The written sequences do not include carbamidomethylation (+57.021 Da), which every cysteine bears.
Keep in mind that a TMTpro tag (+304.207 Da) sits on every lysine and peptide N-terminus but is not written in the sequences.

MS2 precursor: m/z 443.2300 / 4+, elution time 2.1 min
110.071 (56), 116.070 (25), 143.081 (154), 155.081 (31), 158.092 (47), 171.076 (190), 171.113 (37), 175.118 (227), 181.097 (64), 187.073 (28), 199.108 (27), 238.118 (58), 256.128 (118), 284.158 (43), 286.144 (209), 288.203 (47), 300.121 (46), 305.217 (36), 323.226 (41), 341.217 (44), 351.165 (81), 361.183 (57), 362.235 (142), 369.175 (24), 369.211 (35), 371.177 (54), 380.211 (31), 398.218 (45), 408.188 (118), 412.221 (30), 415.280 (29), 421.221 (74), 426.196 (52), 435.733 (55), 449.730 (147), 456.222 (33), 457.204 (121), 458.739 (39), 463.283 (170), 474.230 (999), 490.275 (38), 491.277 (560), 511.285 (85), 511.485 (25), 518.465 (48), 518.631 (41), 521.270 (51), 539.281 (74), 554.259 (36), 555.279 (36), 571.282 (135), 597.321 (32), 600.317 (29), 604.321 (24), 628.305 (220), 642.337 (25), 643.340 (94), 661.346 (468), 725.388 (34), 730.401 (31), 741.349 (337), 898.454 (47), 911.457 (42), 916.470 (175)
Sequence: GEP(ox)GPTGLP(ox)GPP(ox)GER
Probability: 0.90
Monoisotopic mass: 1768.8916 Da
Precursor error: -0.4 ppm
Backbone bonds with an ion: 12 of 14
Protein's organism: Homo sapiens
Order not fixed by the main ion series: P5-T6, G13-E14
Fragment matches: {"y4": 474.230, "b2": 491.277, "b4": 661.346, "y7": 741.349, "y1": 175.118, "y6": 628.305, "y5^2": 286.144, "internal-P(ox)G": 171.076, "b7": 916.470, "a2": 463.283, "internal-P(ox)G-CO": 143.081, "b1": 362.235, "y5": 571.282, "y4-NH3": 457.204, "internal-GPT": 256.128, "b4-H2O": 643.340, "internal-P(ox)GPTGL": 539.281, "y3^2": 181.097, "internal-GPT-H2O": 238.118, "y3": 361.183, "y7^2": 371.177, "internal-P(ox)GPTG": 426.196, "y1-NH3": 158.092, "b7-H2O": 898.454, "internal-EP(ox)G": 300.121, "internal-GLP(ox)": 284.158, "y9": 911.457, "internal-GL": 171.113, "y11^2": 555.279, "y5-NH3": 554.259, "internal-PTGL": 369.211, "y4-H2O": 456.222, "internal-GP": 155.081, "internal-GE": 187.073, "internal-PT": 199.108, "b3": 604.321, "internal-P(ox)GPT": 369.175}

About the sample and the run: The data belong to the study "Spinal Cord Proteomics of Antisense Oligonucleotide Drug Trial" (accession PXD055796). Sampled organism(s): Homo sapiens. Experimental condition: run type: fraction series; material: spinal cord tissue; extract: high-pH reversed-phase peptide fraction; fraction: 43. Proteolysis was carried out with trypsin. Fragmentation: HCD; instrument: Orbitrap Astral.